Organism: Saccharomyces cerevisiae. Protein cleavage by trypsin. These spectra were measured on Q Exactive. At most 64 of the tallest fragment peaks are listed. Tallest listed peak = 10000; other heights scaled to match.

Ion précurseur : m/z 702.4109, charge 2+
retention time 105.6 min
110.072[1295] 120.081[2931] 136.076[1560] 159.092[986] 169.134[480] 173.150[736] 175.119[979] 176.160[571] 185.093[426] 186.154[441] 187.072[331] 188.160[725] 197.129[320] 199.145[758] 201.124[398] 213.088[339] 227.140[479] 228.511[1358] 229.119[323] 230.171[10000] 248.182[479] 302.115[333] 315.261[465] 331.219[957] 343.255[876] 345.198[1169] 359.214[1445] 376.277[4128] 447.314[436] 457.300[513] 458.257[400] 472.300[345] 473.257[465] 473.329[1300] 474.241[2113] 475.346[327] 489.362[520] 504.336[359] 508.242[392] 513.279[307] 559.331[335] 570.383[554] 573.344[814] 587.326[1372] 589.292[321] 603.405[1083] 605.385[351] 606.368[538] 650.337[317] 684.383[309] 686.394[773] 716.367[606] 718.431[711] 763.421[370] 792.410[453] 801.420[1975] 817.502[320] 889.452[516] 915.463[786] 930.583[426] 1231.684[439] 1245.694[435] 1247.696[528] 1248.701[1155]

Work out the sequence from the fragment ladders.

The precursor at m/z 702.4109 with charge 2+ has a neutral mass of 1402.807 Da.

y series, C-terminal end first, starting from the mass of water plus a proton (19.018):
y1 376.277: +357.259 = K(+229.16)
y2 489.362: +113.085 = L/I
y3 603.405: +114.043 = N
y4 718.431: +115.026 = D
y5 817.502: +99.071 = V
y6 930.583: +113.081 = L/I
From: last y ion; to: whole peptide (MH+); difference: 473.23 = a gap, perhaps D + E, or M(+15.99) + P, after taking off the terminal +229.16

Beginning at a proton (1.007), read the b ions from the N-terminus:
b1 359.214: +358.207 = E with the terminal +229.16
b2 474.241: +115.027 = D
b3 587.326: +113.085 = L/I
b4 686.394: +99.068 = V
b5 801.420: +115.026 = D
b6 915.463: +114.043 = N
From the last b ion up to MH+ less water: 470.34 = a gap, perhaps K(+229.16) + L/I

(tmt)-EDLVDNLK(tmt), calculated mass 1402.807 Da, is the peptide that was matched. Telling L from I takes more than these masses.

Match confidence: high
Ion assignments: [(376.277, "y1"), (489.362, "y2"), (603.405, "y3"), (718.431, "y4"), (817.502, "y5"), (930.583, "y6"), (359.214, "b1"), (474.241, "b2"), (587.326, "b3"), (686.394, "b4"), (801.420, "b5"), (915.463, "b6"), (331.219, "a1"), (559.331, "a3"), (230.171, "tag ion")]